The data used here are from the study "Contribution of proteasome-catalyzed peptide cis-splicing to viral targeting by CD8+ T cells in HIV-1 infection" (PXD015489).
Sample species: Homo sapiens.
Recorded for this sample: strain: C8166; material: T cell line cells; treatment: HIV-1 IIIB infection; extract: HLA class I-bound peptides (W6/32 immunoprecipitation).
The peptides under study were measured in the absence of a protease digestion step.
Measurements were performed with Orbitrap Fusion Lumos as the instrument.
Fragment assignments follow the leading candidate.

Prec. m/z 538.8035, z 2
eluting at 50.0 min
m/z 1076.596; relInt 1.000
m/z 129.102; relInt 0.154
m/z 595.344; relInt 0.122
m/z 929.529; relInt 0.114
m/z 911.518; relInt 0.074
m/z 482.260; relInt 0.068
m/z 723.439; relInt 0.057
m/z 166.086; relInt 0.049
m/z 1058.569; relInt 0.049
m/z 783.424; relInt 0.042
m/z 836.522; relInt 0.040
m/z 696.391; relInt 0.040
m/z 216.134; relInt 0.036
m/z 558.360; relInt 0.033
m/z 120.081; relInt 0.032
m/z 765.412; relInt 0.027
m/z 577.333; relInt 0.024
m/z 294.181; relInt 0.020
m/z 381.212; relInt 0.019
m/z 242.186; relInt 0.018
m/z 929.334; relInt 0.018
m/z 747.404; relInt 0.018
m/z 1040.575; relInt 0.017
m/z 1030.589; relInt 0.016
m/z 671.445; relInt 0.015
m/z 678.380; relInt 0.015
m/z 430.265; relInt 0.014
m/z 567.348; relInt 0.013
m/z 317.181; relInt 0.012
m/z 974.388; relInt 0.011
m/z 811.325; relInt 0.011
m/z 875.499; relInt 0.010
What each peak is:
* 120.081 = imm. F
* 166.086 = y1+
* 294.181 = y2+
* 317.181 = internal TSK
* 381.212 = y3+
* 430.265 = internal KITS
* 482.260 = b4+
* 567.348 = a5+
* 577.333 = b5-H2O+
* 595.344 = b5+
* 678.380 = b6-H2O+
* 696.391 = b6+
* 723.439 = y6+
* 765.412 = b7-H2O+
* 783.424 = b7+
* 836.522 = y7+
* 911.518 = b8+
* 1076.596 = precursor+
Proposed peptide: [-17.0265]-QEIKITSKF
Posterior probability: 0.99
Alternative assignments: nothing close
Mods: cyclisation to pyroglutamate on the N-terminus; Formula: C50H81N11O15; Monoisotopic mass: 1075.5914 Da; Mass error: +1.0 ppm; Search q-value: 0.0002; Order taken from the database: Q1-E2